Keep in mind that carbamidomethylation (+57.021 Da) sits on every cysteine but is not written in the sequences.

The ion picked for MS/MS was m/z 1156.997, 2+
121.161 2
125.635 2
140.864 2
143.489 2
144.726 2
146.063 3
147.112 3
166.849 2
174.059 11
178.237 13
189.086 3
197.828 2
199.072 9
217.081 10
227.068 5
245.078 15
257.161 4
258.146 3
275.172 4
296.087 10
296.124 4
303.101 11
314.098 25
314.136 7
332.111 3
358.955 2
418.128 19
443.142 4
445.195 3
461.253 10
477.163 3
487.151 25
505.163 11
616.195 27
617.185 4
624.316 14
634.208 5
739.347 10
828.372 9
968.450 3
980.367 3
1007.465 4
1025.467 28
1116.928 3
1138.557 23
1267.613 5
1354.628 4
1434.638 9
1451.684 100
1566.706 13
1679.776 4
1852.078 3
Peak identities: 147.112 is y1+ +K, 275.172 is y2+ +Q, 461.253 is y3+ +W, 624.316 is y4+ +Y, 739.347 is y5+ +D, 968.450 is y7+ +TQ, 1025.467 is y8+ +G, 1138.557 is y9+ +L, 1267.613 is y10+ +E, 1354.628 is y11+ +S, 1451.684 is y12+ +P, 1566.706 is y13+ +D, 1679.776 is y14+ +L, 174.059 is b1+ +[+42.0106]-M, 303.101 is b2+ +E, 418.128 is b3+ +D, 505.163 is b4+ +S, 634.208 is b5+ +E, 257.161 is y2-H2O+, 258.146 is y2-NH3+, 1007.465 is y8-H2O+, 1434.638 is y12-NH3+, 487.151 is b4-H2O+, 616.195 is b5-H2O+, 146.063 is a1+, 477.163 is a4+, 189.086 is internal SE-CO, 199.072 is internal SE-H2O, 217.081 is internal SE, 227.068 is internal ED-H2O, 245.078 is internal ED, 296.124 is internal PSE-H2O, 314.098 is internal EDS-H2O, 314.136 is internal PSE, 332.111 is internal EDS, 445.195 is internal DSEL
Call: [+42.0106]-MEDSELDPSELGTQDYWQK - 0.99
Share of listed intensity explained: 87%; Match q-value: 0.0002; Species: Trichoplusia ni; Measured neutral mass: 2311.979 Da

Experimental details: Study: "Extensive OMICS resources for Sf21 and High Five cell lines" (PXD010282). The study's record names Spodoptera frugiperda and Trichoplusia ni. Sample conditions: strain: High Five; material: cells; extract: tryptic peptides, high pH reversed-phase prefractionated; method: MaxQuant Andromeda peak list, HCD FTMS. The sample was digested using trypsin. Fragment m/z values are singly charged equivalents where a charge could be assigned, and as recorded otherwise.